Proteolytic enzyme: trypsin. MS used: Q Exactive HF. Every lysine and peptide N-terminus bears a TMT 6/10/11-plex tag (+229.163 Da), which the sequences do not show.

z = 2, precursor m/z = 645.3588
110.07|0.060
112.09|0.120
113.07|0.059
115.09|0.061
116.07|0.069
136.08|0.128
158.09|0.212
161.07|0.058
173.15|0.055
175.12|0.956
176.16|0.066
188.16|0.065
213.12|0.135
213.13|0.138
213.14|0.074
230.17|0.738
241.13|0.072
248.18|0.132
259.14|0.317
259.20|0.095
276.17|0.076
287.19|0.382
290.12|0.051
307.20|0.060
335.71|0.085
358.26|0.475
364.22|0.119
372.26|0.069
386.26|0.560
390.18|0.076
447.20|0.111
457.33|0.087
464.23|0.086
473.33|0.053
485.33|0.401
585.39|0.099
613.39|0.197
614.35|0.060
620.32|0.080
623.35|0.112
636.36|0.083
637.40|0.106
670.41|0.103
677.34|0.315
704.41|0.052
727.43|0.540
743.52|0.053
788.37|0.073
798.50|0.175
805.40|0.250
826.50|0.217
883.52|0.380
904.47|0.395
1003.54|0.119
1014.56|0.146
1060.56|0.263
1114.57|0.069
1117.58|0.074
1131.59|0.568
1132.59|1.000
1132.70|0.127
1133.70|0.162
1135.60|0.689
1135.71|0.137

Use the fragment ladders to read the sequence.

The precursor's neutral mass is 1288.703 Da, given m/z 645.3588 and charge 2+.

Reading from the C-terminal end, the y series starts at water plus a proton (19.018):
y1 175.12: +156.10 = R
y2 276.17: +101.05 = T
y4 464.23: +188.06 = a gap consistent with G + M, or S + T
y(n) 620.32: +156.09 = a gap consistent with R, or G + V
y(n) 677.34: +57.02 = G
y(n) 805.40: +128.06 = Q
y(n) 904.47: +99.07 = V
y(n) 1003.54: +99.07 = V
Remainder from the last y ion to MH+: 286.17 = G with the terminal +229.16

The b ladder begins at 1.007 (a proton) and is read from the N-terminus:
b1 287.19: +286.18 = G with the terminal +229.16
b2 386.26: +99.07 = V
b3 485.33: +99.07 = V
b4 613.39: +128.06 = Q
b5 670.41: +57.02 = G
b6 727.43: +57.02 = G
b7 826.50: +99.07 = V
b8 883.52: +57.02 = G
b9 1014.56: +131.04 = M
From the final b ion to the whole peptide (MH+ minus water): 257.14 = a gap consistent with R + T

The matching peptide is GVVQGGVGMTR; 1288.712 Da is its calculated mass.

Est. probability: 99%
Fragment ions: R-NH3 immonium at 112.09 | y1-NH3 at 158.09 | y1 at 175.12 | intact tag at 230.17 | y2-NH3 at 259.14 | a1 at 259.20 | y2 at 276.17 | b1 at 287.19 | GMT internal at 290.12 | a2 at 358.26 | b2 at 386.26 | y3-NH3 at 390.18 | y4-NH3 at 447.20 | a3 at 457.33 | y4 at 464.23 | b3 at 485.33 | a4 at 585.39 | b4 at 613.39 | y6 at 620.32 | precursor-H2O++ at 636.36 | b5 at 670.41 | y7 at 677.34 | b6 at 727.43 | y8-NH3 at 788.37 | a7 at 798.50 | y8 at 805.40 | b7 at 826.50 | b8 at 883.52 | y9 at 904.47 | y10 at 1003.54 | b9 at 1014.56